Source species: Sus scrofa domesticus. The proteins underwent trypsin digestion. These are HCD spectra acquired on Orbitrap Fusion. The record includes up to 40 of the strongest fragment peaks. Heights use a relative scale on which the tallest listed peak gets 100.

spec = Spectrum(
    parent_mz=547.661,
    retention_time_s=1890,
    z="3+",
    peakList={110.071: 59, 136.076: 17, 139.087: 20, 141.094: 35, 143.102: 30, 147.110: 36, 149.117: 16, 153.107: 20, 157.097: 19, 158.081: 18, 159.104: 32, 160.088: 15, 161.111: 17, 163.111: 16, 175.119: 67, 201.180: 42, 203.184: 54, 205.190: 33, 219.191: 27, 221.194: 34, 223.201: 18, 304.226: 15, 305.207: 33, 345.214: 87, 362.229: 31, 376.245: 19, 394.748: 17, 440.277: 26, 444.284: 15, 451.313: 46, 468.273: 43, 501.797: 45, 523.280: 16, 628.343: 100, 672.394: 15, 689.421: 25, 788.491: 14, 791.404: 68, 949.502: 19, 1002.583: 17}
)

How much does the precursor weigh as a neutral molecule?
1639.961 Da, from (m/z − 1.00728) × 3.

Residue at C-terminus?
K, that is, lysine.

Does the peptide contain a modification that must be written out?
Yes, it bears an iTRAQ 8-plex tag on the N-terminus and an iTRAQ 8-plex tag on K9.

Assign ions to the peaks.
y1 at 451.313 | b3 at 689.421 | b3^2 at 345.214 | b4 at 788.491 | b4^2 at 394.748 | b5^2 at 444.284 | b6 at 1002.583 | b6^2 at 501.797 | y6-NH3^2 at 468.273 | b3-NH3 at 672.394

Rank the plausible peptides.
{"(itraq8)-RLDVVDTSK(itraq8)": "near certain"}

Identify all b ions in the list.
b3, b4, b5 and b6.

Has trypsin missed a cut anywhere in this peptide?
The missed-cleavage count is 1, with no cut after R1.

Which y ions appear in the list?
y1.

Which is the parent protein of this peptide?
Titin (A0A480SN35), residues 23326 to 23334 (shared; other genes: 18).